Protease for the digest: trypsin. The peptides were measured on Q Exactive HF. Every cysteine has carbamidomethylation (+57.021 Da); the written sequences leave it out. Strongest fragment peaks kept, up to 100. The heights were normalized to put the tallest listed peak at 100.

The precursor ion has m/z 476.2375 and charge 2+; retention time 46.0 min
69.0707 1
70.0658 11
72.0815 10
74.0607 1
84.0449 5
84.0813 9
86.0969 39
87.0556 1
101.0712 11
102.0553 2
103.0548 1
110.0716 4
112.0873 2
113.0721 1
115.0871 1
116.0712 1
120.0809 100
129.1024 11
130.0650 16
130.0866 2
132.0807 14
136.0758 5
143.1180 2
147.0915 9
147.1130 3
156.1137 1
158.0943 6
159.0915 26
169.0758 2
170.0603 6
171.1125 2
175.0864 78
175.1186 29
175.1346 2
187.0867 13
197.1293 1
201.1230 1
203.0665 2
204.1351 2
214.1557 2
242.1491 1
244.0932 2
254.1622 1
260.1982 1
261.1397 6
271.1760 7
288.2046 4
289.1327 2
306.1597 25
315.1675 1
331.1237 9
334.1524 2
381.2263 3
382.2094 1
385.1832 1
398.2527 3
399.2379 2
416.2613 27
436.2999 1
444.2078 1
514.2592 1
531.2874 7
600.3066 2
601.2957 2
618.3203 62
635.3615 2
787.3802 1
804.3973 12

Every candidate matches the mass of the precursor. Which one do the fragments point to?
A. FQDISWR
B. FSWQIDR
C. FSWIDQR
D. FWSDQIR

D. b and y ion matches: 2 for A, 3 for B, 3 for C and 7 for D.

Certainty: high, 99%
Fragment matches: y1 175.1186 | y2 288.2046 | y3 416.2613 | y4 531.2874 | y5 618.3203 | y6 804.3973 | b2 334.1524 | y1-NH3 158.0943 | y2-NH3 271.1760 | y3-H2O 398.2527 | y3-NH3 399.2379 | y4-NH3 514.2592 | y5-H2O 600.3066 | y5-NH3 601.2957 | a2 306.1597 | internal SD 203.0665 | internal QI-CO 214.1557 | internal QI 242.1491 | internal DQ 244.0932 | internal SDQ 331.1237 | internal SDQI 444.2078 | imm. Q-NH3 84.0449 | imm. L/I 86.0969 | imm. Q 101.0712 | imm. R-NH3 112.0873 | imm. F 120.0809 | imm. W 159.0915